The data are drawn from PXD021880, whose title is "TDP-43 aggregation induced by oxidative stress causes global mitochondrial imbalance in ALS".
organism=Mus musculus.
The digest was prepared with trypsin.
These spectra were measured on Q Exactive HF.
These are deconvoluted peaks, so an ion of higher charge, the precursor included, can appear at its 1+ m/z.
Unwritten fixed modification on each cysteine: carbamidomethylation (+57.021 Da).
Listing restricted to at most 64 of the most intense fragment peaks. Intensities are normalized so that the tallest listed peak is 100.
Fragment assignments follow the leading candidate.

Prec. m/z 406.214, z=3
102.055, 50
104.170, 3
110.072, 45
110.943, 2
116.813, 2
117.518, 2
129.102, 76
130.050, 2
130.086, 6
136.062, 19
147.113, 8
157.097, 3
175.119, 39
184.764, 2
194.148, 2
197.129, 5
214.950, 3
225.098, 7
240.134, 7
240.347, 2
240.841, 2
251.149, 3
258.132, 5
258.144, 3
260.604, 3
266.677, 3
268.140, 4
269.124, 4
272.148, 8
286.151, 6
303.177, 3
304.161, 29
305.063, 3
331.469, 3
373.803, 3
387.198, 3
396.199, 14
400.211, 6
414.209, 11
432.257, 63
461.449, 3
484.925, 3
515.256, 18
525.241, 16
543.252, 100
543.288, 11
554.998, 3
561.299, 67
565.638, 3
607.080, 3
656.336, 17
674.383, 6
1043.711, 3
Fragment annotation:
ion	m/z
y(1) +R	175.119
y(2) +E	304.161
y(3) +K	432.257
y(4) +E	561.299
y(5) +I	674.383
b(2) +ER	286.151
b(3) +Q	414.209
b(4) +E	543.252
b(5) +I	656.336
y(4)-H2O	543.288
y(4)-H2O^2	272.148
b(2)-H2O	268.140
b(2)-NH3	269.124
b(3)-H2O	396.199
b(4)-H2O	525.241
a(1)	102.055
a(4)	515.256
p-H2O^3	400.211
internal-EK-H2O	240.134
internal-EK	258.144
Matches:
* ERQEIEKER - 0.99
Chemical formula: C49H85N17O19 | Intensity explained: 67% | Bond coverage: 7 of 8 | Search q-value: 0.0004 | From protein: RNA-binding protein 25 (Rbm25, B2RY56) | Position in protein: 300-308 | Protein's organism: Mus musculus | Order taken from the database: E1-R2